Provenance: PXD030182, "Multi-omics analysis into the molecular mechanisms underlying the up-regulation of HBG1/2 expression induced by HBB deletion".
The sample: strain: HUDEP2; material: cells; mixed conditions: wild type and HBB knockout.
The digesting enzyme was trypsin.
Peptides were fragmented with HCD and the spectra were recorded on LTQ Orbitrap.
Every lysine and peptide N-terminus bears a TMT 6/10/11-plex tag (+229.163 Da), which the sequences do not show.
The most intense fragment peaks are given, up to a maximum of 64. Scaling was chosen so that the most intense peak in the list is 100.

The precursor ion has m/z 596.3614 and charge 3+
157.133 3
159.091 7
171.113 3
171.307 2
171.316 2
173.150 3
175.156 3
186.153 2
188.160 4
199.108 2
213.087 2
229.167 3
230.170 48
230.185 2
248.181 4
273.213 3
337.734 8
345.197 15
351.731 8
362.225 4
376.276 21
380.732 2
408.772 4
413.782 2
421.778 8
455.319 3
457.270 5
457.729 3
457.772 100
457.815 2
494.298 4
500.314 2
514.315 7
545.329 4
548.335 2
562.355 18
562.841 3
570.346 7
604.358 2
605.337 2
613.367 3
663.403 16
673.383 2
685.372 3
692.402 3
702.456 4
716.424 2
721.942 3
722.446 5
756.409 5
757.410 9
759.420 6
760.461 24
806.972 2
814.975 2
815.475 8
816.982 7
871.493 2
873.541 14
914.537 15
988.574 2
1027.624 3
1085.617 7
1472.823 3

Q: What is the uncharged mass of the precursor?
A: Subtract 1.00728 from the m/z and multiply the result by 3: 1786.062 Da.

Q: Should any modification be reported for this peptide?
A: No.

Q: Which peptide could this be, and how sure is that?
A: DKPDLPTWK
Match probability: 99%
Also possible: nothing close

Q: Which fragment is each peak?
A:
376.28: y(1)
562.36: y(2)
663.40: y(3)
760.46: y(4)
380.73: y(4) 2+
873.54: y(5)
988.57: y(6)
1085.62: y(7)
721.94: y(8) 2+
345.20: b(1)
702.46: b(2)
351.73: b(2) 2+
914.54: b(4)
457.77: b(4) 2+
1027.62: b(5)
514.32: b(5) 2+
562.84: b(6) 2+
613.37: b(7) 2+
545.33: y(2)-NH3
604.36: b(7)-H2O 2+
171.11: PT-CO internal
199.11: PT internal
213.09: PD internal
455.32: KP internal
570.35: KPD internal
159.09: imm(W)
230.17: cleaved tag
722.45: y(8) 2+ iso1

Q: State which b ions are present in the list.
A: b1, b2, b4, b5, b6 and b7.

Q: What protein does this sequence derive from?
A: Interferon regulatory factor 3 (IRF3, Q14653), residues 69 to 77.

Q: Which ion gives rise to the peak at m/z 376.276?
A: m/z 376.276 is assigned as y(1), that is, the last residue (K), charge 1+.

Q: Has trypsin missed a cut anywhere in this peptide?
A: No missed sites.